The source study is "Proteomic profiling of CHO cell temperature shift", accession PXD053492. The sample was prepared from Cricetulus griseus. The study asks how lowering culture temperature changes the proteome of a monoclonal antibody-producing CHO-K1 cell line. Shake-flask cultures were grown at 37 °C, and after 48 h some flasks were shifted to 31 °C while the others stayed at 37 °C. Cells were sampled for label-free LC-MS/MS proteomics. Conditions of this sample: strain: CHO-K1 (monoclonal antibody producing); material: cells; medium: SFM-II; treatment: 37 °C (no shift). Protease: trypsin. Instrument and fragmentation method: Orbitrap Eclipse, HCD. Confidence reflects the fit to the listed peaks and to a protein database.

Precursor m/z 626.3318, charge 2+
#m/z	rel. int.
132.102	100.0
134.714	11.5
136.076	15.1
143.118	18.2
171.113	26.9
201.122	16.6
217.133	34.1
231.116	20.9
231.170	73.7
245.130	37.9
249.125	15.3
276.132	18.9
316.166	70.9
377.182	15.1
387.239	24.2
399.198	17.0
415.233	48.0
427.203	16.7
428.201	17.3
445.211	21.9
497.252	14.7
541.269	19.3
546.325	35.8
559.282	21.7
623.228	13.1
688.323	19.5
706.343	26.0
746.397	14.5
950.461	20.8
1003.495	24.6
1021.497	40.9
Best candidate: GAFTSLEPFAVL
Assignment confidence: confident
Mods: none; Elemental formula: C60H90N12O17; Calculated monoisotopic mass: 1250.6547 Da; Mass error: -4.5 ppm; Share of listed intensity explained: 79%; Cleavages seen: 6 of 11; Stretches of unproven order: G1-F3, S5-E7, P8-F9
Interpreted peaks: y1 +L 132.102, y2 +V 231.170, y5 +PFA 546.325, b3 +GAF 276.132, b4 +T 377.182, b7 +SLE 706.343, b9 +PF 950.461, b10 +A 1021.497, b6-H2O 559.282, b7-H2O 688.323, b10-H2O 1003.495, internal AV-CO 143.118, internal AV 171.113, internal SL 201.122, internal PF-CO 217.133, internal PF 245.130, internal FT 249.125, internal PFA 316.166, internal PFAV 415.233, internal EPFA 445.211